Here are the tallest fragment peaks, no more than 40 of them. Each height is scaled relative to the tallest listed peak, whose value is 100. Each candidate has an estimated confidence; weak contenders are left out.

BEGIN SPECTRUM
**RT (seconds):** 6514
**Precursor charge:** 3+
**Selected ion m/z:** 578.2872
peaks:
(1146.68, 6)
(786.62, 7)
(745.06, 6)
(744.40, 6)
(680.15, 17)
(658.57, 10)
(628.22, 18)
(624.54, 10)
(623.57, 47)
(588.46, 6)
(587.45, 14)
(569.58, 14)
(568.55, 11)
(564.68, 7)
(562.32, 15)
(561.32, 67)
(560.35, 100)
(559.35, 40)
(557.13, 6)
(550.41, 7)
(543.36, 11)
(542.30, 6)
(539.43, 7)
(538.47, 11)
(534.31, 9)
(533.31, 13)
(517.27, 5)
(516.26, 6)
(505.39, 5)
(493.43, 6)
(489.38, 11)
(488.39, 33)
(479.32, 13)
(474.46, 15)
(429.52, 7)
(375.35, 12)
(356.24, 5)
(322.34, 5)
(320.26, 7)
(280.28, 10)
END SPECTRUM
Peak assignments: y6 658.57 | b8(2+) 429.52 | y5(2+) or b5(2+) 280.28 | y10(2+) or b10(2+) 538.47 | b5 or y5 559.35
Ranking:
- GWEEGVAQMSVGQRAK - 90%
Precursor mass error: +2.0 ppm
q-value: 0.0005
Source protein: Peptidyl-prolyl cis-trans isomerase FKBP1A (FKBP1A, P62942)
Position in protein: 59-74
Neutral mass: 1731.840 Da

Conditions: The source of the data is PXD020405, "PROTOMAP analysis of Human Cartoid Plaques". Organism of origin: Homo sapiens. The sample: material: carotid atherosclerotic plaque tissue; clinical group: carotid atherosclerosis; method: SDS-PAGE in-gel tryptic digest, label-free LC-MS/MS; fraction: gel band 13. Digestion: trypsin. Fragmentation technique: CID. MS2 resolution: low (0.5 m/z tolerance).